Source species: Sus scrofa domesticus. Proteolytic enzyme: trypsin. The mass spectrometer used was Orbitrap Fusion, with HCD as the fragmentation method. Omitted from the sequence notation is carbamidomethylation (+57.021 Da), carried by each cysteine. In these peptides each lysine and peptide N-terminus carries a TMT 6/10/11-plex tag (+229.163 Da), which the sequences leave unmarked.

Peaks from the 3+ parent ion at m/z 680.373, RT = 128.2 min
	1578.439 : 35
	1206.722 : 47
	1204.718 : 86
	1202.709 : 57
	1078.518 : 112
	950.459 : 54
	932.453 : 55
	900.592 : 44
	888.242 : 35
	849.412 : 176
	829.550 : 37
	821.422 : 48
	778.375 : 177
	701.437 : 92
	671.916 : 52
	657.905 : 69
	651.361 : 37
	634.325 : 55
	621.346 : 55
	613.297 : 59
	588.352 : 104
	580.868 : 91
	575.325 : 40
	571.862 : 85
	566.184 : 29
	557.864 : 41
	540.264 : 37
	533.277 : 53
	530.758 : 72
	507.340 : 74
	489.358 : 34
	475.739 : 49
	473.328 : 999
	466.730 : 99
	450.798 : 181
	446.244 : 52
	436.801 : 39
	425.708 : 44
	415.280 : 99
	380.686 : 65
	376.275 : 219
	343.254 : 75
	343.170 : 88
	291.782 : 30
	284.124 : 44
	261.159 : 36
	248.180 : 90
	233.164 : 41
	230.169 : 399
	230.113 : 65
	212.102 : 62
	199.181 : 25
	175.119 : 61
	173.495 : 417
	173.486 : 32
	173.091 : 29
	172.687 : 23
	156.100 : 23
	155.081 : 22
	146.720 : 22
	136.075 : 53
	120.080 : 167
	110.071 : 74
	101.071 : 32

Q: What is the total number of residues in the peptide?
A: Length: 15 residues.

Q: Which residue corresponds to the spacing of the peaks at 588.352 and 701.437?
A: Here the gap is 113.085, a match for leucine or isoleucine (L/I) with its residue mass of 113.084.

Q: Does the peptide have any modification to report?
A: No, none to report.

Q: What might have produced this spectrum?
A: SESTSGATQFLLDPK - very high, 99%

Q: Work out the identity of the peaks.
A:
376.275 y1 +K
473.328 y2 +P
588.352 y3 +D
701.437 y4 +L
446.244 b2 +SE
533.277 b3 +S
634.325 b4 +T
778.375 b6 +SG
849.412 b7 +A
950.459 b8 +T
1078.518 b9 +Q
651.361 y10-NH3 2+
932.453 b8-H2O
821.422 a7
155.081 internal AT-H2O
173.091 internal AT
212.102 internal TQ-H2O
230.113 internal TQ
233.164 internal FL-CO
261.159 internal FL
101.071 immonium Q
120.080 immonium F
230.169 cleaved tag